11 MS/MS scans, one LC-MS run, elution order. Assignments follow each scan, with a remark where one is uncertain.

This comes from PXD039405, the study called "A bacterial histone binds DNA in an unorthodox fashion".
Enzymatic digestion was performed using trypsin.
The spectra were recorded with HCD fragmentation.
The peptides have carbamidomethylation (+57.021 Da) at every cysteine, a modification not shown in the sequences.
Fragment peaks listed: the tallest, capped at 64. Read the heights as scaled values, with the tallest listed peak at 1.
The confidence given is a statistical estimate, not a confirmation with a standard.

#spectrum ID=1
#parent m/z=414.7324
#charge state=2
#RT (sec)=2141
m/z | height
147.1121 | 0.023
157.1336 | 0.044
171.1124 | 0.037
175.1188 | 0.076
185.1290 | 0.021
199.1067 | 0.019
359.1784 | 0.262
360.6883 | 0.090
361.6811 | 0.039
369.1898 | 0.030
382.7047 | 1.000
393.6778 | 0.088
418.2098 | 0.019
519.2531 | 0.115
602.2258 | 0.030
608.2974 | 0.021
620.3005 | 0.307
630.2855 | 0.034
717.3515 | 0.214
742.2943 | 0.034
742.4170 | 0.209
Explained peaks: no ion series assigned
Matches: not identified

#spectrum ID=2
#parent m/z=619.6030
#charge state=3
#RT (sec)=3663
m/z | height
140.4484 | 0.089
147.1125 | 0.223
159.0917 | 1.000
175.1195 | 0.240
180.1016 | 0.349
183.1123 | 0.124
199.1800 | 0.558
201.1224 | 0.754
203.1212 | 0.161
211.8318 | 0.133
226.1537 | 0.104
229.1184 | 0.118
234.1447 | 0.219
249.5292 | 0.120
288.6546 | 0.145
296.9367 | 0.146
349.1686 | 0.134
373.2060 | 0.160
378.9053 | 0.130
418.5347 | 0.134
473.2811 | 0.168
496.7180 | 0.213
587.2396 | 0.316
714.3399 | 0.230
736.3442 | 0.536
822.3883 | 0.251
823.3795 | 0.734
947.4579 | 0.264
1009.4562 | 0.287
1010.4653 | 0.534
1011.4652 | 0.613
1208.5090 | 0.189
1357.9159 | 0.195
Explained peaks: no ion series assigned
Matches: no reliable match

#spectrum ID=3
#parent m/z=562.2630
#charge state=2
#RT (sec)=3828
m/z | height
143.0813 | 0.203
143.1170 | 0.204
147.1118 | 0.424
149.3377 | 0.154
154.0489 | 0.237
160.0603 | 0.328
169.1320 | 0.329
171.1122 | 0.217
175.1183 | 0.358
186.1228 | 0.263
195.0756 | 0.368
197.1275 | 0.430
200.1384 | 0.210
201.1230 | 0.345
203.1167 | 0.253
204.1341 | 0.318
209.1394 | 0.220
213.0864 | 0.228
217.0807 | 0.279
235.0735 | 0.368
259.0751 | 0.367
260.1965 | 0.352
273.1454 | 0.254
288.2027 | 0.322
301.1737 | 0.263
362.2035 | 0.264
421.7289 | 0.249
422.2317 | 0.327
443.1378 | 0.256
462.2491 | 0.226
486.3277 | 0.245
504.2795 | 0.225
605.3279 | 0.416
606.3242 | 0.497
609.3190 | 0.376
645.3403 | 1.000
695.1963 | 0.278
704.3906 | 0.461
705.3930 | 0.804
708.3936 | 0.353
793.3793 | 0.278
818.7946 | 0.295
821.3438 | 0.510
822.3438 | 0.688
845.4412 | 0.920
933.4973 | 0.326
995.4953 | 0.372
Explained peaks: no ion series assigned
Matches: no peptide assigned

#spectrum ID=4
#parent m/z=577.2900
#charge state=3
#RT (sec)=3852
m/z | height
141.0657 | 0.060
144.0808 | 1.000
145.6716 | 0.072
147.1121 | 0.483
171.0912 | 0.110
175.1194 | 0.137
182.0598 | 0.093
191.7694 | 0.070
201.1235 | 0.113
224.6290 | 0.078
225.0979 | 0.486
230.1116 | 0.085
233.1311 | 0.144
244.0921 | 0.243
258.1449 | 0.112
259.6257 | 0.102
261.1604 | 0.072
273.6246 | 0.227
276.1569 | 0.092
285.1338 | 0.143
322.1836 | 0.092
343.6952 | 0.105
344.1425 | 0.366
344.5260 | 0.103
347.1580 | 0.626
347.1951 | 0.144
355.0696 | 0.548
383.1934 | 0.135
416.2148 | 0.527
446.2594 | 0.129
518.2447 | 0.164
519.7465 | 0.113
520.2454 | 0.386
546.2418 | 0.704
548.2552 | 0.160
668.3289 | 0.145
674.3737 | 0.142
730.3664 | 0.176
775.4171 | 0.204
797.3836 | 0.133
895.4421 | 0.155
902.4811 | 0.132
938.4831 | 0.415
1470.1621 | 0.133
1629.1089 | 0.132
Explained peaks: y1 (147.1121); y2 (276.1569); y3 (347.1951); y4 (446.2594); y6 (674.3737); y7 (775.4171); y8 (938.4831); b2 (225.0979); b5 (546.2418); b5^2 (273.6246); b6^2 (347.1580); y2-18 (258.1449); b9-18^2 (519.7465); a5 (518.2447)
Matches: {"SHSPHFVYTVEVAEK": "98%"}
Error: +0.6 ppm
Intensity explained: 40%
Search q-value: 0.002
Protein match: Uncharacterized protein (B9G79_09785, A0A1Z3N8T5)

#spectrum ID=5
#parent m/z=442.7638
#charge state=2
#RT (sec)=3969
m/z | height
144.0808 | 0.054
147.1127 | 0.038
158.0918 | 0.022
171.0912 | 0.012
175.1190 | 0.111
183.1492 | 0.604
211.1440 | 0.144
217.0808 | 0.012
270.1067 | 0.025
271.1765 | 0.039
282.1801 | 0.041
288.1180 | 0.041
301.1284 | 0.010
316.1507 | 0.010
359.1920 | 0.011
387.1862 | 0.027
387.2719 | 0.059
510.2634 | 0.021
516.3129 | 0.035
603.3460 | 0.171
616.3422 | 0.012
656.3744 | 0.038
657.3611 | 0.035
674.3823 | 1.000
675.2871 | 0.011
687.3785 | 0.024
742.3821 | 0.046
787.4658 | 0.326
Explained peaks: y1 (175.1190); y3 (387.2719); y4 (516.3129); y5 (603.3460); y6 (674.3823); y7 (787.4658); b2 (211.1440); b3 (282.1801); y1-17 (158.0918); y2-17 (271.1765); y6-18 (656.3744); y6-17 (657.3611); a2 (183.1492); internal SE (217.0808); internal ASE-18 (270.1067); internal ASE (288.1180); internal SEV (316.1507); internal ASEV (387.1862)
Matches: {"PIASEVLR": "90%"}
Error: +0.4 ppm
Intensity explained: 92%

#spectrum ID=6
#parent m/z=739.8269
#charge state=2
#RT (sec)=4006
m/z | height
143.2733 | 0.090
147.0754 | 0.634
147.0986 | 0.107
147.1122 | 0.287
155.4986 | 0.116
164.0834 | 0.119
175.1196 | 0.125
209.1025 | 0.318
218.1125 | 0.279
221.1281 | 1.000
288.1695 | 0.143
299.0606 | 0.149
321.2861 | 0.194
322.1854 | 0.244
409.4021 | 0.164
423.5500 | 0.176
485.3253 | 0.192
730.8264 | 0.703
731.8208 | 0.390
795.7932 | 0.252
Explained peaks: no ion series assigned
Matches: unidentified

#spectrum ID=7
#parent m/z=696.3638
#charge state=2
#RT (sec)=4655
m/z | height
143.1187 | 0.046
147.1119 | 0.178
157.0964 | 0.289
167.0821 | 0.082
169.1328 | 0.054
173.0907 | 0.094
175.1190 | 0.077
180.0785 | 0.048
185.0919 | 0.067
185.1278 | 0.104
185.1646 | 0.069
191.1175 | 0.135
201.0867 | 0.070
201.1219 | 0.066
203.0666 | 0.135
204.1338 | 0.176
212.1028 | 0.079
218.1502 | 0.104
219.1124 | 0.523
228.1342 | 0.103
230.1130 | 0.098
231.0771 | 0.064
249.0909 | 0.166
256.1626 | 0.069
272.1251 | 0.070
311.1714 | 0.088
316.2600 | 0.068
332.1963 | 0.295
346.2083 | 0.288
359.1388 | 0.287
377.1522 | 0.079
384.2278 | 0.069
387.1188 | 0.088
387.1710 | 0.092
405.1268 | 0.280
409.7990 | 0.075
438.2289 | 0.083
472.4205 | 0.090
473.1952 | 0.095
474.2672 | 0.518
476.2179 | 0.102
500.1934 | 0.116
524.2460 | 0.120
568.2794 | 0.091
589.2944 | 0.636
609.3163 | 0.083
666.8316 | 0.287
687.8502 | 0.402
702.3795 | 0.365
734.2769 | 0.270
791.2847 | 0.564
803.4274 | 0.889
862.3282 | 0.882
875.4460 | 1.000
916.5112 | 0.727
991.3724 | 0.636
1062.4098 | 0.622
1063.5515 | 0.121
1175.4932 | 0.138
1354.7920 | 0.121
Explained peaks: no ion series assigned
Matches: no peptide assigned

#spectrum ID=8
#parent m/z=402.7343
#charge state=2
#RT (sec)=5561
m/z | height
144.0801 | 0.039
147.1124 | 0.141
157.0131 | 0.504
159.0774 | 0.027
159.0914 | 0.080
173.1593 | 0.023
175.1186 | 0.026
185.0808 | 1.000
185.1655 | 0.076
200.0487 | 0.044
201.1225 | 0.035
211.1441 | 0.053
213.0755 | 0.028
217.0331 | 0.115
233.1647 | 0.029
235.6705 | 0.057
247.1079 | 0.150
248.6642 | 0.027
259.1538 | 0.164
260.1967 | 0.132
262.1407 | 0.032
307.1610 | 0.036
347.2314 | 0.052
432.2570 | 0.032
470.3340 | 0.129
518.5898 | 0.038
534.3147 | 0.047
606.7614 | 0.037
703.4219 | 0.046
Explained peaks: y1 (147.1124); y2 (260.1967); y3 (347.2314); y6 (703.4219); b2 (159.0774); W immonium (159.0914)
Matches: {"TGLWSLK": "80%"}

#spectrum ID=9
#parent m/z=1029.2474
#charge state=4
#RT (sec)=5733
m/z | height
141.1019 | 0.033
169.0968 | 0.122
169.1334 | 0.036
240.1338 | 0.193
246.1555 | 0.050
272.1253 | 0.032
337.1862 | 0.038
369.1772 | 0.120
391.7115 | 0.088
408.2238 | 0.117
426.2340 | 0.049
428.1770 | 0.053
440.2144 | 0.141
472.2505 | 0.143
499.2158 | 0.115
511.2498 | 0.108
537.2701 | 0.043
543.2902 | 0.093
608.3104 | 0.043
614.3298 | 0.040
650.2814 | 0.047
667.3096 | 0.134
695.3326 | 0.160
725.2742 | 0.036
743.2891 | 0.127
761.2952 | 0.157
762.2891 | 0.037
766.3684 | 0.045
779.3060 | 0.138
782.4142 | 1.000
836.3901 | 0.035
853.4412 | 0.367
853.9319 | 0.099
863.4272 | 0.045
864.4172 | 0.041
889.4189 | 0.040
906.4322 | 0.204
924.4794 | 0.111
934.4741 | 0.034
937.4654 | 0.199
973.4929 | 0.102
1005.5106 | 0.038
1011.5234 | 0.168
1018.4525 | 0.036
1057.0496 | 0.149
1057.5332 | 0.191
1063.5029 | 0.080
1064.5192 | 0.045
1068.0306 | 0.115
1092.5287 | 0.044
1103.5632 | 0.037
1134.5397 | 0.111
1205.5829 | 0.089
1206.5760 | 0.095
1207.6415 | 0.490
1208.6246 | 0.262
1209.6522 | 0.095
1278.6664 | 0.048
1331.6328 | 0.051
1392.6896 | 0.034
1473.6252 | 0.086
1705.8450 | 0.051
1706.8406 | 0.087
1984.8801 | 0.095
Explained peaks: no ion series assigned
Matches: no reliable match

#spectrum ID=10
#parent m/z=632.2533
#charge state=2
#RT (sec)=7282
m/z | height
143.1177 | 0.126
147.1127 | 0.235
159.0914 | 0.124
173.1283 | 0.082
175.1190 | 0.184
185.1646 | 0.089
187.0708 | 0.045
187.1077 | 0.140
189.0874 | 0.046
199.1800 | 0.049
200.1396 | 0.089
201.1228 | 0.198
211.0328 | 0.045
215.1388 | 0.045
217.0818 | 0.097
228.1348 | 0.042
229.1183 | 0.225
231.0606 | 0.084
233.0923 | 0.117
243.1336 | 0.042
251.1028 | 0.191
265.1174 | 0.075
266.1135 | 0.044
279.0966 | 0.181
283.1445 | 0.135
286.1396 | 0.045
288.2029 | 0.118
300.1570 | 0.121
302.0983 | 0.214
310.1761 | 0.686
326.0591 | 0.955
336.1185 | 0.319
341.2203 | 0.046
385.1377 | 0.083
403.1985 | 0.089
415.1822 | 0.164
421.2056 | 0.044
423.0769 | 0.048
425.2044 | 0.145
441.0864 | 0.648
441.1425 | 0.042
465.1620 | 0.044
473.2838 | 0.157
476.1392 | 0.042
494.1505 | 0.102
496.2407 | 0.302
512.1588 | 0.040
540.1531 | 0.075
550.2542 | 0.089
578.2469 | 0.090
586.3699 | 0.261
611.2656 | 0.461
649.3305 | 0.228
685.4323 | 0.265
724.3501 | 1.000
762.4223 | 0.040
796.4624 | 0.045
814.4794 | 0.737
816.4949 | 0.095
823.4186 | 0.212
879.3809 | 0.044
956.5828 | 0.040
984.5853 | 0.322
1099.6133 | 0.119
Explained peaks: no ion series assigned
Matches: no reliable match
Some peaks fit a peptide that may have been co-isolated: YDGIEVLNLAR [z=2] - y1 (175.1190); b2 (279.0966); b3 (336.1185); y4 (473.2838); b5 (578.2469); y5 (586.3699); y6 (685.4323); y7 (814.4794); y9 (984.5853); y10 (1099.6133)

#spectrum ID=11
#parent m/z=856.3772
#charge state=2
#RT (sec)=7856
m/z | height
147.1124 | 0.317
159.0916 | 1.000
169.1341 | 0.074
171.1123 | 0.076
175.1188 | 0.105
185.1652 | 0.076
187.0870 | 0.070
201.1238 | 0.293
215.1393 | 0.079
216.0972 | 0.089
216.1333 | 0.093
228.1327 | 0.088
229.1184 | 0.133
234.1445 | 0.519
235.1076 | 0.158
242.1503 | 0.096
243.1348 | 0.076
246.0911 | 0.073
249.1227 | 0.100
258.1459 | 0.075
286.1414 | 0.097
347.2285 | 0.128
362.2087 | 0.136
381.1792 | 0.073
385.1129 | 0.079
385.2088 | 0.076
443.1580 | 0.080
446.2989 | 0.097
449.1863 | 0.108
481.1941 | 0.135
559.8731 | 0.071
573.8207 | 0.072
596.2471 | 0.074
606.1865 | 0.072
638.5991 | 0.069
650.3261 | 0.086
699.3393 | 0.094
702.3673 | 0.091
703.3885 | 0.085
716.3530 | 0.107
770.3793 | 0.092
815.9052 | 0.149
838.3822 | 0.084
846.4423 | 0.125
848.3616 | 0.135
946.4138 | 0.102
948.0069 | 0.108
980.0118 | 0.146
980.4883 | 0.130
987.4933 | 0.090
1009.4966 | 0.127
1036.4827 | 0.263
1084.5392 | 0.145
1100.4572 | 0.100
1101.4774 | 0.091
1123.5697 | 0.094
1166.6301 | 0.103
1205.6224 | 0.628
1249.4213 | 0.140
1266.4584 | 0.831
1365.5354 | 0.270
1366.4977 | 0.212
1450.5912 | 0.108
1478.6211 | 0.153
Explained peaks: no ion series assigned
Matches: no confident match